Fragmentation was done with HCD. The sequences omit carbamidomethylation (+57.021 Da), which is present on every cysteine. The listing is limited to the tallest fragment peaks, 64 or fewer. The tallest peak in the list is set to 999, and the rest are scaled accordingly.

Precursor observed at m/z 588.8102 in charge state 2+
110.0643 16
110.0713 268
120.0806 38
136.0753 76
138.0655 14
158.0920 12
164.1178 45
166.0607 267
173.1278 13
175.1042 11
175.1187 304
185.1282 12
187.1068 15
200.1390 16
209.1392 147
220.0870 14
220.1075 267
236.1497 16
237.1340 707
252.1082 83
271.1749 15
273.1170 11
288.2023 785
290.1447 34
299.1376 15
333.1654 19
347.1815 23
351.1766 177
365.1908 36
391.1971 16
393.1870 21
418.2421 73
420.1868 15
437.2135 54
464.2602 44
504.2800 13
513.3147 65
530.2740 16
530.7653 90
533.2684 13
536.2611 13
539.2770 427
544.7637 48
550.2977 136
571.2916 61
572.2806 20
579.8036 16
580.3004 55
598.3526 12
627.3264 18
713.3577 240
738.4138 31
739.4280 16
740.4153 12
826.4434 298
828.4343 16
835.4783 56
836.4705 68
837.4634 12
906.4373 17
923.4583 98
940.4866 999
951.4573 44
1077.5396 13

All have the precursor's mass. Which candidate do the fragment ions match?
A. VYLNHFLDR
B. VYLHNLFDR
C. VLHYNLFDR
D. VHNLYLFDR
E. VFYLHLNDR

The answer is VHNLYLFDR, option D.

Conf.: 0.99
Fragment assignments:
Imm-H	110.0713
Imm-F	120.0806
Imm-Y	136.0753
y1-NH3	158.0920
y1	175.1187
a2	209.1392
b2	237.1340
int HN	252.1082
y2-NH3	273.1170
y2	290.1447
b3-H2O	333.1654
b3	351.1766
int HNL	365.1908
int NLY	391.1971
y3-NH3	420.1868
y3	437.2135
b4	464.2602
int NLYL	504.2800
y8-H2O(2+)	530.2740
y8-NH3(2+)	530.7653
y4-NH3	533.2684
y8(2+)	539.2770
y4	550.2977
precursor-H2O(2+)	579.8036
precursor-NH3(2+)	580.3004
b5	627.3264
y5	713.3577
y6	826.4434
y7-NH3	923.4583
y7	940.4866
y8	1077.5396